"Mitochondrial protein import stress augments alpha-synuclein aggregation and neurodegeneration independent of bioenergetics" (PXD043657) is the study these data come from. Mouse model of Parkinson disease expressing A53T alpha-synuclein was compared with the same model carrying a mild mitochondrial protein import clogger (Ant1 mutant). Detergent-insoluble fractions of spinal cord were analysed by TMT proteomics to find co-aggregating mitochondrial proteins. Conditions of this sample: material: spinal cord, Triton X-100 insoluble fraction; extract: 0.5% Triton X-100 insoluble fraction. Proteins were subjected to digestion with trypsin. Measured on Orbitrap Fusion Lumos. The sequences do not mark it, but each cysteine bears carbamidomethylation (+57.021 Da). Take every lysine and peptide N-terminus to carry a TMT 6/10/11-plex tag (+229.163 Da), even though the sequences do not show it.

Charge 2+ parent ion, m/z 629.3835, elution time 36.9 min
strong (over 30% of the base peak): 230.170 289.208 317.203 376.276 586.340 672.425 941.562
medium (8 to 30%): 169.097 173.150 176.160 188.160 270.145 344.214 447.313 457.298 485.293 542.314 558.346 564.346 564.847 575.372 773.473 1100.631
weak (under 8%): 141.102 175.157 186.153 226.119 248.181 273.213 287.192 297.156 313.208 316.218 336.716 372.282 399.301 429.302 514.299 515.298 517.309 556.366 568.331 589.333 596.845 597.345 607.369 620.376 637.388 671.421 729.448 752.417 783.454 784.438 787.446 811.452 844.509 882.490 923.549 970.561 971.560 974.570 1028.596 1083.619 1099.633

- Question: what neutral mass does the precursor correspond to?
  Neutral mass = 2 × (m/z − 1.00728) = 1256.752 Da.

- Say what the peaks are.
  141.102 int. PA-CO, 169.097 int. PA, 226.119 int. PQ, 230.170 intact tag, 270.145 int. PAT, 289.208 a1, 297.156 int. PQA, 317.203 b1, 336.716 y4++, 376.276 y1, 429.302 y2-H2O, 447.313 y2, 457.298 a3, 485.293 b3, 558.346 y3-NH3, 568.331 b4-H2O, 575.372 y3, 586.340 b4, 620.376 prec-H2O++, 672.425 y4, 773.473 y5, 783.454 a6, 811.452 b6, 844.509 y6, 882.490 b7, 923.549 y7-H2O, 941.562 y7

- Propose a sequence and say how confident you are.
  SPATPQAK (confidence 99%)

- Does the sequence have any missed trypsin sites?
  No, none.

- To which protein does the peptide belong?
  Gamma-soluble NSF attachment protein (Napg, Q9CWZ7), residues 284 to 291.